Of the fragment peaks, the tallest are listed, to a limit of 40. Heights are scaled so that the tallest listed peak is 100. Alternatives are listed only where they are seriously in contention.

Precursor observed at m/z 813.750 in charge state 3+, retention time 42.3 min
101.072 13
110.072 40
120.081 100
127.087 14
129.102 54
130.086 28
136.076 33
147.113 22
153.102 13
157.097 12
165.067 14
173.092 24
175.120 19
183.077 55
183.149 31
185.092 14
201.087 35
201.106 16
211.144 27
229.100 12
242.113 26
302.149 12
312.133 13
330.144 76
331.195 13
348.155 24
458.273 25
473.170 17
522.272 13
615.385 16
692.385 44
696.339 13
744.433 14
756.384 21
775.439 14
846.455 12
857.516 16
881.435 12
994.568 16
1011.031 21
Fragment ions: 147.113 = y1, 615.385 = y5, 744.433 = y6, 857.516 = y7, 994.568 = y8, 1011.031 = y17²⁺, 201.087 = b2, 348.155 = b3, 129.102 = y1-H2O, 130.086 = y1-NH3, 183.077 = b2-H2O, 330.144 = b3-H2O, 173.092 = a2, 201.106 = PM-CO internal, 229.100 = PM internal, 473.170 = PMED internal, 101.072 = immonium Q, 110.072 = immonium H, 120.081 = immonium F
Potential peptides:
1. [Acetyl]-ASFAPMEDKLNQAHLEVQQLK (0.90)
Modified residues: acetylation on the N-terminus | Calculated monoisotopic mass: 2438.2264 Da | Share of listed intensity explained: 60% | Protein: Outer dense fiber protein 2 (ODF2, Q5BJF6) | Location: 513-533 | Organism: Homo sapiens | Observed mass: 2438.228 Da | Order not fixed by the main ion series: A1-S2, P5-A13, V17-L20

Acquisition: The sample was prepared from Homo sapiens. Proteolytic enzyme: trypsin. These are HCD spectra.